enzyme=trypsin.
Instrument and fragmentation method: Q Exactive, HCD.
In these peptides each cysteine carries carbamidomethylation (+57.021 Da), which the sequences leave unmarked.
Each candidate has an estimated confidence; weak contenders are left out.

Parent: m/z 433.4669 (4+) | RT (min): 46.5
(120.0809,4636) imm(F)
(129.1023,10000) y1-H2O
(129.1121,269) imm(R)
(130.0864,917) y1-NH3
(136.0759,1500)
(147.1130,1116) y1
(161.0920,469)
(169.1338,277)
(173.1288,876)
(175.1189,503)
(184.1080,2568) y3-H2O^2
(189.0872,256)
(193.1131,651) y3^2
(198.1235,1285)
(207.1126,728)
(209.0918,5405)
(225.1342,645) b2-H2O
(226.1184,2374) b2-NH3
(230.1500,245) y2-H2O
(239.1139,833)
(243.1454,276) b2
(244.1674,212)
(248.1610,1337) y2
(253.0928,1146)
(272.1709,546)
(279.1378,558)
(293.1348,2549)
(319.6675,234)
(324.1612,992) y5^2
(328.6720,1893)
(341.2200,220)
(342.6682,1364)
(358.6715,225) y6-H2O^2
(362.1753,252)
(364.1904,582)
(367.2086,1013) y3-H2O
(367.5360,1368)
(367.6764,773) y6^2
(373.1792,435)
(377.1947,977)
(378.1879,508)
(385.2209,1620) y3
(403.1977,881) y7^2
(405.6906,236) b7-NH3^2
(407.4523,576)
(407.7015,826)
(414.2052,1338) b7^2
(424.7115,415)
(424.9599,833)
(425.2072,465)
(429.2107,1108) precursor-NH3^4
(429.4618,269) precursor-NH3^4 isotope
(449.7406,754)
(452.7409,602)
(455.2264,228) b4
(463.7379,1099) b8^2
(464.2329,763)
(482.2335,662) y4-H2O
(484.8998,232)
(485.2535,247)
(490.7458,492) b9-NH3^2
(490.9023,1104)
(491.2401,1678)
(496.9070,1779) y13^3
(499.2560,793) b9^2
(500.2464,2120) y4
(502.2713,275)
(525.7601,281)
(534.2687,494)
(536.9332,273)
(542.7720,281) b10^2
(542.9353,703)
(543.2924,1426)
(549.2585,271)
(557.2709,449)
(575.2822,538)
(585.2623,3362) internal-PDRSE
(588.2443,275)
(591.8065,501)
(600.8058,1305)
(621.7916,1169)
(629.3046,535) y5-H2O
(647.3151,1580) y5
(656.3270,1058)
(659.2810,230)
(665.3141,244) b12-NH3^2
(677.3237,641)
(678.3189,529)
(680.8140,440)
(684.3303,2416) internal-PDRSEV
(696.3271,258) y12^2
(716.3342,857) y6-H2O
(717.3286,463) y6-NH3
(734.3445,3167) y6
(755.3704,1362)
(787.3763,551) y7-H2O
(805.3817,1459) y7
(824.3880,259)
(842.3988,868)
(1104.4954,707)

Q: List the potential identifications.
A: NKPDRSEVASFDHTK
Confidence in the match: 0.99

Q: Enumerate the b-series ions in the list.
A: b2, b4, b7, b8, b9 and b10.

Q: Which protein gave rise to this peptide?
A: Thypedin (NEMVEDRAFT_v1g238389, A7RHW3), residues 198 to 212.

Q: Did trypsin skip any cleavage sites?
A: Total missed: 1 (after R5).

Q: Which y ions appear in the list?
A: y1, y2, y3, y4, y5, y6, y7, y12 and y13.